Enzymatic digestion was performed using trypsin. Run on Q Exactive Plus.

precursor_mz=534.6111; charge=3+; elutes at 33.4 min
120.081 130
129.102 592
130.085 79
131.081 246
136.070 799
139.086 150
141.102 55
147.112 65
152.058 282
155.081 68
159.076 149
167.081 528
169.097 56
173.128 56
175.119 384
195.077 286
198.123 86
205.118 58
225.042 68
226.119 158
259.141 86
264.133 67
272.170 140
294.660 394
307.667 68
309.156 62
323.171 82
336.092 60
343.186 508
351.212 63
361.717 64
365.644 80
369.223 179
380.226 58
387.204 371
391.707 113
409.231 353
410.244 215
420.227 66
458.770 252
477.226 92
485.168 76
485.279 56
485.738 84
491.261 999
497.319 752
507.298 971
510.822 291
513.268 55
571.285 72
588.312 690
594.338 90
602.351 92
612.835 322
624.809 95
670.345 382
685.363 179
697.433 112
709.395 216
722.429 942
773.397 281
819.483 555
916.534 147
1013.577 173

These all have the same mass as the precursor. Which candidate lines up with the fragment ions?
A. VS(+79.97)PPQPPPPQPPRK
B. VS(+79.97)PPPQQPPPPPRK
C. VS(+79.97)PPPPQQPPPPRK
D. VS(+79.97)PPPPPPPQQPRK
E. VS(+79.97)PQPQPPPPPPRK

Candidate A: VS(+79.97)PPQPPPPQPPRK. Matched b and y ions per candidate: 10 for A, 4 for B, 4 for C, 1 for D and 4 for E.

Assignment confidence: 99%
Peak assignments: 129.102 (y1-H2O); 130.085 (y1-NH3); 147.112 (y1); 169.097 (b2-H3PO4); 198.123 (internal PQ-CO); 226.119 (internal PQ); 323.171 (internal PPQ); 351.212 (internal PPR); 361.717 (y6 2+); 410.244 (y7 2+); 458.770 (y8 2+); 491.261 (b5-H3PO4); 497.319 (y4); 507.298 (y9 2+); 588.312 (b6-H3PO4); 685.363 (b7-H3PO4); 722.429 (y6); 819.483 (y7); 916.534 (y8); 1013.577 (y9)